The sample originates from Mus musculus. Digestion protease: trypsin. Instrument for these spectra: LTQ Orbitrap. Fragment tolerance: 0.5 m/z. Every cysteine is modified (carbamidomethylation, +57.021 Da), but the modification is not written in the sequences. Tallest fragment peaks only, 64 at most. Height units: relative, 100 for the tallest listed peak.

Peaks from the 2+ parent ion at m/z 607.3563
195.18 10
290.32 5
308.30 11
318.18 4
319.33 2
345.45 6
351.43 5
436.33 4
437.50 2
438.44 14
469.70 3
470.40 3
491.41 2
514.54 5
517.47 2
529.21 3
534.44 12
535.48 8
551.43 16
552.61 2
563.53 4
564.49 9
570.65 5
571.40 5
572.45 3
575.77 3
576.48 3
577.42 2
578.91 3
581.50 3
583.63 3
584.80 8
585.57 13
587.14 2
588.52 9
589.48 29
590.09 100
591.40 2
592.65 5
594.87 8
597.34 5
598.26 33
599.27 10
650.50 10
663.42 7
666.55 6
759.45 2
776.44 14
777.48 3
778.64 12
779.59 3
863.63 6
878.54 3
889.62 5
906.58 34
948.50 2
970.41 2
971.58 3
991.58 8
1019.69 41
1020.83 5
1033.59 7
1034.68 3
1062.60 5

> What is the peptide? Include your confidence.
#1 GHLQQVLSGLR[+6.0201] - 99%

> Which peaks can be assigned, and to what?
195.18 → b2
290.32 → b3-H2O
308.30 → b3
351.43 → y3
436.33 → b4
438.44 → y4
534.44 → y5-NH3
551.43 → y5
552.61 → y5 isotope
564.49 → b5
598.26 → p-H2O^2
650.50 → y6
663.42 → b6
759.45 → b7-NH3
776.44 → b7
777.48 → b7 isotope
778.64 → y7
779.59 → y7 isotope
863.63 → b8
889.62 → y8-NH3
906.58 → y8
1019.69 → y9
1020.83 → y9 isotope
1033.59 → b10
1034.68 → b10 isotope

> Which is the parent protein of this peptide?
Tubulin-specific chaperone D (Tbcd, Q8BYA0), residues 791 to 801.

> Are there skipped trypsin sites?
Zero missed sites.

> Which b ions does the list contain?
b2, b3, b4, b5, b6, b7, b8 and b10.